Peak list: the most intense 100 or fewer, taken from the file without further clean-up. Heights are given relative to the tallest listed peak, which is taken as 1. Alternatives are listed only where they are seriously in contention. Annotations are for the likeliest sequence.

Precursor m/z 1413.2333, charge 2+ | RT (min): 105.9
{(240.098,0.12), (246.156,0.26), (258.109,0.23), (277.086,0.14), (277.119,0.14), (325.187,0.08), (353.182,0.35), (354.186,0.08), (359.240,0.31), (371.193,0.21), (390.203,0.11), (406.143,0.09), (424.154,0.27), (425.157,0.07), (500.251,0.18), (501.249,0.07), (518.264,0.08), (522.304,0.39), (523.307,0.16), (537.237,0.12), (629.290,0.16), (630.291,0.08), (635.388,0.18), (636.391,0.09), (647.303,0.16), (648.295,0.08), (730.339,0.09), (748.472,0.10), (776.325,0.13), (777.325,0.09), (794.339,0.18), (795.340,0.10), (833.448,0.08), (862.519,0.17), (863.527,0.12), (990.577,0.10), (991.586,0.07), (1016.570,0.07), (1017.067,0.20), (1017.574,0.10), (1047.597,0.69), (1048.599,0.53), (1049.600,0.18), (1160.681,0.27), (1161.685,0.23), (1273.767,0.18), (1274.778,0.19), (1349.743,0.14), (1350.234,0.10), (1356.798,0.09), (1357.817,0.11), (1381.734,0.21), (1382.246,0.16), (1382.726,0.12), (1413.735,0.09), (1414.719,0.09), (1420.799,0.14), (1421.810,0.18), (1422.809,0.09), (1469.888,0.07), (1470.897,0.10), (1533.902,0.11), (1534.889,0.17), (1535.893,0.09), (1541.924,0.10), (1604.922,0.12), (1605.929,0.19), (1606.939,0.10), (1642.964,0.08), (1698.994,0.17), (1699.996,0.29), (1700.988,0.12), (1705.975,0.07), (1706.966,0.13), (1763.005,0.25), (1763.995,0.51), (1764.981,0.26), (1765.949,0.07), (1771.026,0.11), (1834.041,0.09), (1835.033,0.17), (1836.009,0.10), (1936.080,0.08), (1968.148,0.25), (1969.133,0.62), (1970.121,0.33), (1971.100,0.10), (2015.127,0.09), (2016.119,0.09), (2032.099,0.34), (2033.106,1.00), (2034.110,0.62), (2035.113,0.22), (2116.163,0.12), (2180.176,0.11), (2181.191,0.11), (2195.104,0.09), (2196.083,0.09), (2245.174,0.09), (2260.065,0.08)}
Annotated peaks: 246.156 y2, 359.240 y3, 522.304 y4, 635.388 y5, 748.472 y6, 862.519 y7, 990.577 y8, 1047.597 y9, 1160.681 y10, 1273.767 y11, 1420.799 y12, 1604.922 y14, 1705.975 y15, 1763.005 y16, 1834.041 y17, 1016.570 y19^2, 258.109 b2, 371.193 b3, 518.264 b4, 647.303 b5, 794.339 b6, 1356.798 y12-CH4SO, 1469.888 y13-CH4SO, 1698.994 y16-CH4SO, 240.098 b2-H2O, 353.182 b3-H2O, 500.251 b4-H2O, 629.290 b5-H2O, 730.339 b6-CH4SO, 776.325 b6-H2O, 277.086 int. EM[Oxidation], 277.119 int. FE, 390.203 int. LFE, 406.143 int. FEM[Oxidation]-H2O, 424.154 int. FEM[Oxidation], 537.237 int. LFEM[Oxidation], 354.186 b3-H2O iso1, 425.157 int. FEM[Oxidation] iso1, 501.249 b4-H2O iso1, 523.307 y4 iso1, 630.291 b5-H2O iso1, 636.391 y5 iso1, 777.325 b6-H2O iso1, 795.340 b6 iso1, 863.527 y7 iso1, 991.586 y8 iso1, 1048.599 y9 iso1, 1049.600 y9 iso2, 1161.685 y10 iso1, 1274.778 y11 iso1, 1421.810 y12 iso1, 1422.809 y12 iso2, 1470.897 y13-CH4SO iso1, 1605.929 y14 iso1, 1606.939 y14 iso2, 1699.996 y16-CH4SO iso1, 1700.988 y16-CH4SO iso2, 1706.966 y15 iso1, 1763.995 y16 iso1, 1835.033 y17 iso1
Shortlist:
  EQLFEM[Oxidation]PTAGTALM[Oxidation]LLGQNLLYLAR (99%)
PTMs: oxidation on M6 and oxidation on M14; Formula: C126H205N31O38S2; Intensity explained: 60%; Backbone bonds with an ion: 20 of 24; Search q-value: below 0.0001; Protein: Photosystem I reaction center subunit II (psaD, D1J785); Taxon: Ectocarpus siliculosus; Residues the ladder does not order: E1-Q2, P7-T8, A12-L13, A24-R25

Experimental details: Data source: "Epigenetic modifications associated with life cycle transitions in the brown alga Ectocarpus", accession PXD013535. Origin (species): Ectocarpus siliculosus. Experimental condition: strain: Ec32; material: histones from isolated nuclei; extract: acid-extracted histones, SDS-PAGE gel band, protease digest. The proteins were cleaved with trypsin. MS2 spectra: HCD, acquired on Q Exactive HF-X.